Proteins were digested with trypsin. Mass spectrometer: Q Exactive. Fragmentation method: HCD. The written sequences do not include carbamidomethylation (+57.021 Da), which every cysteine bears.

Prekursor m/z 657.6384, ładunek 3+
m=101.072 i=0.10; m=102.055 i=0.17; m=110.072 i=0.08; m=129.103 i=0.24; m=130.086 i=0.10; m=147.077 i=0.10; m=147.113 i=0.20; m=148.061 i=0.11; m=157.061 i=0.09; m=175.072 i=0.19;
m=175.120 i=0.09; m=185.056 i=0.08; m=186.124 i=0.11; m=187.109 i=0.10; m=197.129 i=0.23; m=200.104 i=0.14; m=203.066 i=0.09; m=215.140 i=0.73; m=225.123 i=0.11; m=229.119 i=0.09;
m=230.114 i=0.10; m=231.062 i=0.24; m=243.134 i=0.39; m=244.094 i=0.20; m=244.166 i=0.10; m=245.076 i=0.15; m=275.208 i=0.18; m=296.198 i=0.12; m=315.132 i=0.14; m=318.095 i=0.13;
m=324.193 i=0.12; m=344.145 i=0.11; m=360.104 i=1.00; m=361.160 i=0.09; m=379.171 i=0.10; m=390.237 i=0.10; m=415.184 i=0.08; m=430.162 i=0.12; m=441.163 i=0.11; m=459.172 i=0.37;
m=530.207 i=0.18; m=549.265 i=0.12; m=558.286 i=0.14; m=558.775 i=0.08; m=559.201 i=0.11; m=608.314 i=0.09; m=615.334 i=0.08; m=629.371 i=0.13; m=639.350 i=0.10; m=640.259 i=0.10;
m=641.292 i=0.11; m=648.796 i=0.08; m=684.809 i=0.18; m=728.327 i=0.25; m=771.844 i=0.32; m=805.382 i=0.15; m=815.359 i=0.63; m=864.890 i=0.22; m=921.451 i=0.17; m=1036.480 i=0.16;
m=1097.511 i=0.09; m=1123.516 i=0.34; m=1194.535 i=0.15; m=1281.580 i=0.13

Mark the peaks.
147.11 (y1); 275.21 (y2); 390.24 (y3); 921.45 (y8); 1036.48 (y9); 1123.52 (y10); 1194.54 (y11); 1281.58 (y12); 641.29 (y12^2); 684.81 (y13^2); 728.33 (y14^2); 771.84 (y15^2); 815.36 (y16^2); 864.89 (y17^2); 243.13 (b2); 129.10 (y1-H2O); 130.09 (y1-NH3); 187.11 (y3-NH3^2); 615.33 (y5-NH3); 225.12 (b2-H2O); 324.19 (b3-H2O); 102.06 (a1); 215.14 (a2); 147.08 (int SS-CO); 157.06 (int SS-H2O); 175.07 (int SS); 185.06 (int SD-H2O); 203.07 (int SD); 229.12 (int ID); 318.10 (int DSD)

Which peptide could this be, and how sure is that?
ELVSSSSSASDSDSEIDKK
Estimated confidence: almost certain, 99%

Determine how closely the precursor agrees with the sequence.
m/z calculated: 657.6394. Resulting error: -1.5 ppm.

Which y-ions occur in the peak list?
y1, y2, y3, y8, y9, y10, y11, y12, y13, y14, y15, y16 and y17.

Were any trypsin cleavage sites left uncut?
1 in total, after K18.

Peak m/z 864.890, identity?
m/z: 864.890 | Ion: y17^2 | Description: the last 17 residues (VSSSSSASDSDSEIDKK), charge 2+